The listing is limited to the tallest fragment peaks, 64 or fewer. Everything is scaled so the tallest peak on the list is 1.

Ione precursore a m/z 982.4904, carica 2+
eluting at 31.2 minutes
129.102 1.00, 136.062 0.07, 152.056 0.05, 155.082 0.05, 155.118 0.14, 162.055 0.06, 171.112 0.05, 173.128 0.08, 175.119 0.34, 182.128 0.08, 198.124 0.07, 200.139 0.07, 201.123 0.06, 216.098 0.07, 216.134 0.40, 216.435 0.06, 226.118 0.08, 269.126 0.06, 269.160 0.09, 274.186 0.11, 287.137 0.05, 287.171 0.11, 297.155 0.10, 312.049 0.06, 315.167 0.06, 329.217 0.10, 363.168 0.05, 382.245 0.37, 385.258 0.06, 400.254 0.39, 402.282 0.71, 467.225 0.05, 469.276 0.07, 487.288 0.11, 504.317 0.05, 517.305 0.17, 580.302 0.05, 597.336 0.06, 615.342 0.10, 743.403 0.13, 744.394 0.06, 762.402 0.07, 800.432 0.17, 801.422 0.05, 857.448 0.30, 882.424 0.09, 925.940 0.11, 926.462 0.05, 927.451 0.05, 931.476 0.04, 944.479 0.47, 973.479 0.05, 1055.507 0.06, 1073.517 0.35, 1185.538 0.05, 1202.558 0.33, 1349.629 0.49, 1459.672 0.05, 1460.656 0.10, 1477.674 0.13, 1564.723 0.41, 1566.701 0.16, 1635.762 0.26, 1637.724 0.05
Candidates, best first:
#1 ISKASQFEESGGPEDKVR (99%)
Monoisotopic mass: 1962.9647 Da; Bonds covered: 16 of 17; Observed mass: 1962.966 Da; Residues the ladder does not order: P13-E14
Fragment assignments: internal GP 155.082, a2 173.128, y1 175.119, internal SK-18 198.124, internal KA 200.139, b2 201.123, internal SQ 216.098, internal SK 216.134, internal SKA-18 269.160, y2 274.186, internal SKA 287.171, b3 329.217, internal SQF 363.168, b4-18 382.245, y3-17 385.258, b4 400.254, y3 402.282, b5-18 469.276, b5 487.288, y4 517.305, b6-18 597.336, b6 615.342, y6 743.403, b7-18 744.394, b7 762.402, y7 800.432, y8 857.448, y16^2 882.424, y17^2 925.940, y9-18 926.462, y9-17 927.451, y9 944.479, precursor-18^2 973.479, y10-18 1055.507, y10 1073.517, y11-17 1185.538, y11 1202.558, y12 1349.629, y13-18 1459.672, y13-17 1460.656, y13 1477.674, y14 1564.723, y15 1635.762

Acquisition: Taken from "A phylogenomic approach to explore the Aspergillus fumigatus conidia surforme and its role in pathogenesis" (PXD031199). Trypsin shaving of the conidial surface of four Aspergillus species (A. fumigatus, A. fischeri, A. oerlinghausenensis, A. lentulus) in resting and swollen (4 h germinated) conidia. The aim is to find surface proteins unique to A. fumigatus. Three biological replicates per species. Experimental condition: material: conidial surface peptides (trypsin shaving); medium: potato dextrose agar. Digestion protease: trypsin. Run on Q Exactive HF.